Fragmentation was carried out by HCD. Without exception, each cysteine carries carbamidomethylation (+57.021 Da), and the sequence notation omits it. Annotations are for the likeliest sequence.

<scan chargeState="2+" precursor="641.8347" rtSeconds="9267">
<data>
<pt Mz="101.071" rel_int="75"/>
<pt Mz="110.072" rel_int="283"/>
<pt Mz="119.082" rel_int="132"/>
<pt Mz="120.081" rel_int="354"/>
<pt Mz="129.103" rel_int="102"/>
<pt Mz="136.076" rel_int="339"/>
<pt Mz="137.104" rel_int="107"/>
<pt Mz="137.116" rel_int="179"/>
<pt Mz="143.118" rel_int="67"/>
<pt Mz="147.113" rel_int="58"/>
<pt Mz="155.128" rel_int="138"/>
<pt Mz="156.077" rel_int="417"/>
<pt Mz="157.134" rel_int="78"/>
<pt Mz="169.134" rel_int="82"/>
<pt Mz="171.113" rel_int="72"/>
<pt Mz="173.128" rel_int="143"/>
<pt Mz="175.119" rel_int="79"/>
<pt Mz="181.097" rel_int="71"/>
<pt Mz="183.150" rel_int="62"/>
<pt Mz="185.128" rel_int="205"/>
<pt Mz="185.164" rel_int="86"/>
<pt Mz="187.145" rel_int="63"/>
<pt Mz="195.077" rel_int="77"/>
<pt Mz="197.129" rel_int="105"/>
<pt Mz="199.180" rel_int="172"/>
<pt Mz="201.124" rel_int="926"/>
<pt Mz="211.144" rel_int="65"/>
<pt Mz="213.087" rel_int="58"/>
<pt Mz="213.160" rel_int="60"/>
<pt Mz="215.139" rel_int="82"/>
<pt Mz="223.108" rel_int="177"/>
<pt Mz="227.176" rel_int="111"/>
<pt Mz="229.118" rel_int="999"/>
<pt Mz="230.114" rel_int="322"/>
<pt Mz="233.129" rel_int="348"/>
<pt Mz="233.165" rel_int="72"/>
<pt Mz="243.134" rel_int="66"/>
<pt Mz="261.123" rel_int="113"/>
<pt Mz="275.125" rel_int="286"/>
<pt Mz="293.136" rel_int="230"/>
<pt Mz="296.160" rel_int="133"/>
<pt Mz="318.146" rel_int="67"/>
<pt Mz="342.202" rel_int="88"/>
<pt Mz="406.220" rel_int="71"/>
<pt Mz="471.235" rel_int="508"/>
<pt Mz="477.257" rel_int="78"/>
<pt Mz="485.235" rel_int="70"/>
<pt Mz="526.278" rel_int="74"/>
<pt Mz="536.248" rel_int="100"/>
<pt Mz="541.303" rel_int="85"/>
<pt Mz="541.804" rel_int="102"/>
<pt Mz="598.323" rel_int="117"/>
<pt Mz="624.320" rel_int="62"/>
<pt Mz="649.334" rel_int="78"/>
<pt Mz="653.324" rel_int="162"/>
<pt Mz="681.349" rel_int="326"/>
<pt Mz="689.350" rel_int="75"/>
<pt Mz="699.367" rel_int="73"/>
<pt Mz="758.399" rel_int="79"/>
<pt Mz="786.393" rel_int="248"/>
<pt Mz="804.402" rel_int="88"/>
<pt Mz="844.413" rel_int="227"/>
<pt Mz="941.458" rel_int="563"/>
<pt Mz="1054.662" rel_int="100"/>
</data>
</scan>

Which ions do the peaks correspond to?
156.077	y1
293.136	y2
406.220	y3
477.257	y4
624.320	y5
681.349	y6
844.413	y7
941.458	y8
471.235	y8^2+
229.118	b2
342.202	b3
275.125	y2-H2O
201.124	a2
157.134	internal-AI-CO
183.150	internal-LP-CO
185.128	internal-AI
199.180	internal-LL-CO
211.144	internal-LP
227.176	internal-LL
233.129	internal-PY-CO
261.123	internal-PY
318.146	internal-PYG
536.248	internal-PYGFA
649.334	internal-PYGFAI
110.072	immonium H
120.081	immonium F
136.076	immonium Y

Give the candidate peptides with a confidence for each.
DLLPYGFAIHH (prob. 99%)

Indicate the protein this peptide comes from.
U5 small nuclear ribonucleoprotein 200 kDa helicase (SNRNP200, O75643), residues 776 to 786.

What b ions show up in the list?
b2 and b3.

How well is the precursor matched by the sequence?
Referenced to the computed m/z of 641.8326, the error is +3.3 ppm.

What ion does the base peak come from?
The annotation at m/z 229.118 is b2, which stands for the first 2 residues (DL), charge 1+.